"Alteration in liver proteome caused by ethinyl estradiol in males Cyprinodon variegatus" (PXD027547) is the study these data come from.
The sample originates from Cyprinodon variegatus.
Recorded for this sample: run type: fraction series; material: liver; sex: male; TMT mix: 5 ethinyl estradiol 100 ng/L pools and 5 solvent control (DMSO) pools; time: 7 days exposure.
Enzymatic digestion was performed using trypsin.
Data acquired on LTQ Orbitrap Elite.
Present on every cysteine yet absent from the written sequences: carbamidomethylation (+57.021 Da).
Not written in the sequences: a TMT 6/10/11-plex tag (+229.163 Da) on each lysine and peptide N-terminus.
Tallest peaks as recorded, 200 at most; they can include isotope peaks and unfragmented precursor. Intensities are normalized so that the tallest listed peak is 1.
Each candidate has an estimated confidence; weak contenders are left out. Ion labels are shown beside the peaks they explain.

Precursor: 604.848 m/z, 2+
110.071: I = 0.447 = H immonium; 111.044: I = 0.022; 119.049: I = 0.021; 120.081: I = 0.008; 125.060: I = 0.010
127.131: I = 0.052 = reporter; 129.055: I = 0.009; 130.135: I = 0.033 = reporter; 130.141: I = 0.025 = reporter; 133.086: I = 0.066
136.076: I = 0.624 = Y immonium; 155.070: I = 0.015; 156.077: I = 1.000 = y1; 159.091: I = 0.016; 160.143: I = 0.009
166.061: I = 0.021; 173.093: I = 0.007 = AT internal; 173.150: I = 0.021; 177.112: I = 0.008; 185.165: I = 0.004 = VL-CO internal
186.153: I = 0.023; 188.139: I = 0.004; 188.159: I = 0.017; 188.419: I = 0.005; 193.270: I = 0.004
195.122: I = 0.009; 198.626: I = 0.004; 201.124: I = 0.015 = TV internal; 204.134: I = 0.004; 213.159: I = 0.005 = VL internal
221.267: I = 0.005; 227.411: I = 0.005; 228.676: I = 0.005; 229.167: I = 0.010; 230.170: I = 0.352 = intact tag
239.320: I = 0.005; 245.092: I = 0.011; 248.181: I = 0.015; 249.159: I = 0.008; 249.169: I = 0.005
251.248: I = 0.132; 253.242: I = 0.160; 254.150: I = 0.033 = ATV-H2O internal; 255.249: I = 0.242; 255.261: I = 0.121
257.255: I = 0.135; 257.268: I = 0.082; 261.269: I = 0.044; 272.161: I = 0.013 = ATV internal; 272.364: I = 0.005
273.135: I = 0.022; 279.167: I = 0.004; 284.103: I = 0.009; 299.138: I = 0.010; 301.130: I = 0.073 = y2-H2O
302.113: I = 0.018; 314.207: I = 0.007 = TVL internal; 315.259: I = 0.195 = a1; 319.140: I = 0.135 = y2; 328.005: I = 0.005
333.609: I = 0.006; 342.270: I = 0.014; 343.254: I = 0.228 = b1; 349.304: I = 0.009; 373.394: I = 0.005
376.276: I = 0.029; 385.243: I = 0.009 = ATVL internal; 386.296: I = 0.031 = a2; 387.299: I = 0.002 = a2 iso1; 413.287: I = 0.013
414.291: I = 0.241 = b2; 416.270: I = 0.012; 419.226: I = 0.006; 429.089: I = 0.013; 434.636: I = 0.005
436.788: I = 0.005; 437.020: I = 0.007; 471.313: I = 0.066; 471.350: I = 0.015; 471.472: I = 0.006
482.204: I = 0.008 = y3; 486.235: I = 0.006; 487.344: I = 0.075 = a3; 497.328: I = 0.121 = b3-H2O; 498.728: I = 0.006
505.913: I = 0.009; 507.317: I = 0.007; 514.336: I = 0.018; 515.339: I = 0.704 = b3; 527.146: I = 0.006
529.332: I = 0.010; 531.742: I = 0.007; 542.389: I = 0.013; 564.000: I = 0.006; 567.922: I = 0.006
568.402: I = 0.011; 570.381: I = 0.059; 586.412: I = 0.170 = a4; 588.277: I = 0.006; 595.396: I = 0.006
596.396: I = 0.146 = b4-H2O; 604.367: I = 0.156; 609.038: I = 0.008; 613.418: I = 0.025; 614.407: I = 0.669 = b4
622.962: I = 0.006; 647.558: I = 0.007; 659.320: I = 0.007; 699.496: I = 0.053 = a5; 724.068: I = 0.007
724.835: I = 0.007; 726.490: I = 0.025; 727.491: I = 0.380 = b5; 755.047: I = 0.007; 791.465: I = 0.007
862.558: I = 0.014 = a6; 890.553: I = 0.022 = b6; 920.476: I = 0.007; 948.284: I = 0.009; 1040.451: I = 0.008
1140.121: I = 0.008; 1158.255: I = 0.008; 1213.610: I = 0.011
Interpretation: IATVLYYH, secure, 99%
Mods: only the fixed ones | Molecular formula: C56[13C]4H90N11[15N]O14 | Calculated mass: 1207.6804 Da | Cleavages seen: 7 of 7 | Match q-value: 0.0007 | From protein: Glutathione S-transferase rho (A0A3Q2E7S7) | Residues: 113-120 | Specificity: one end was not made by the enzyme | Order not shown by the fragments: none